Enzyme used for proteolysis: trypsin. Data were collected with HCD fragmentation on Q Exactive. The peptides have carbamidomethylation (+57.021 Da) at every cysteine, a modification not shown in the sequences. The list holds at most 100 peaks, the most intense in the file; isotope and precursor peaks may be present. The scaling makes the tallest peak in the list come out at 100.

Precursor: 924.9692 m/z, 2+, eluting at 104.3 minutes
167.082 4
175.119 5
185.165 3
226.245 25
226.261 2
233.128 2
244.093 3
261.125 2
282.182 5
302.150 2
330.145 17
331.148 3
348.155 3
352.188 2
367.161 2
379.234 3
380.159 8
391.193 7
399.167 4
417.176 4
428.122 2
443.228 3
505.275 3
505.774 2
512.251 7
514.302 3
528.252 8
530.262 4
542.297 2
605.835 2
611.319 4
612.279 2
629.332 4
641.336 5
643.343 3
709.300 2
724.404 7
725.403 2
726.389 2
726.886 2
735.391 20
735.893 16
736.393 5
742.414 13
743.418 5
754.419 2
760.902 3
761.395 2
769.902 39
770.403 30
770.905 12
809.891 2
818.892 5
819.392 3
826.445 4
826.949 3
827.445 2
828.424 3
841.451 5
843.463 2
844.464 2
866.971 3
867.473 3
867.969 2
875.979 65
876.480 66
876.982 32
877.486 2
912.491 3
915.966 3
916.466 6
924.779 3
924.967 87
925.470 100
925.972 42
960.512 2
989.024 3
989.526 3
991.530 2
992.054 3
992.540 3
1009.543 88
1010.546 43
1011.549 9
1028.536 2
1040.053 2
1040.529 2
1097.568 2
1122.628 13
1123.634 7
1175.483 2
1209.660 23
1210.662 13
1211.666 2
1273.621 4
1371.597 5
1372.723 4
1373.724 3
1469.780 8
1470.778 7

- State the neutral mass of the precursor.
  By the relation M = (m/z − 1.00728) × 2, M is 1847.924 Da.

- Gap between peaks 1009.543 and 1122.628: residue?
  The spacing comes out at 113.085. That corresponds to leucine or isoleucine (L/I), residue mass 113.084.

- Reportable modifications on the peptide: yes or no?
  Yes, this peptide carries phosphorylation on S3.

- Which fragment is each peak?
  - y1 +R, 175.119
- y3 +SE, 391.193
- y4 +H, 528.252
- y5 +L, 641.336
- y6 +L, 754.419
- y7 +S, 841.451
- y8 +A, 912.491
- y9 +P, 1009.543
- y9(2+), 505.275
- y10 +L, 1122.628
- y11 +S, 1209.660
- y12 +Y, 1372.723
- y13 +P, 1469.780
- y13(2+), 735.391
- y14(2+) +S[Phospho], 818.892
- b3 +VLS[Phospho], 380.159
- y9-H2O, 991.530
- y13-H2O(2+), 726.389
- y14-H3PO4(2+), 769.902
- y14-H2O(2+), 809.891
- y15-H3PO4(2+), 826.445
- b3-H3PO4, 282.182
- b4-H3PO4, 379.234
- b5-H3PO4, 542.297
- b6-H3PO4, 629.332
- b6-H2O, 709.300
- b7-H3PO4, 742.414
- b14-H3PO4(2+), 724.404
- a2, 185.165
- p-H3PO4(2+), 875.979
- p-H2O(2+), 915.966
- p(2+), 924.967
- int PY-CO, 233.128
- int PY, 261.125
- int PYS-H2O, 330.145
- int PYS, 348.155
- int S[Phospho]PY, 428.122
- int PYS-H2O isotope, 331.148
- y9(2+) isotope, 505.774
- y13-H2O(2+) isotope, 726.886
- y13(2+) isotope, 735.893
- y13(2+) 2nd isotope, 736.393
- b7-H3PO4 isotope, 743.418
- y14-H3PO4(2+) isotope, 770.403
- y14-H3PO4(2+) 2nd isotope, 770.905
- y14(2+) isotope, 819.392
- y15-H3PO4(2+) isotope, 826.949
- y15-H3PO4(2+) 2nd isotope, 827.445
- p-H3PO4(2+) isotope, 876.480
- p-H3PO4(2+) 2nd isotope, 876.982
- p-H3PO4(2+) 3rd isotope, 877.486
- p(2+) isotope, 925.470
- p(2+) 2nd isotope, 925.972
- y9-H2O isotope, 992.540
- y9 isotope, 1010.546
- y9 2nd isotope, 1011.549
- y10 isotope, 1123.634
- y11 isotope, 1210.662
- y11 2nd isotope, 1211.666
- y12 isotope, 1373.724
- y13 isotope, 1470.778

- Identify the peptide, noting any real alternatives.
  VLS[Phospho]PYSLPASLLHSER (99%)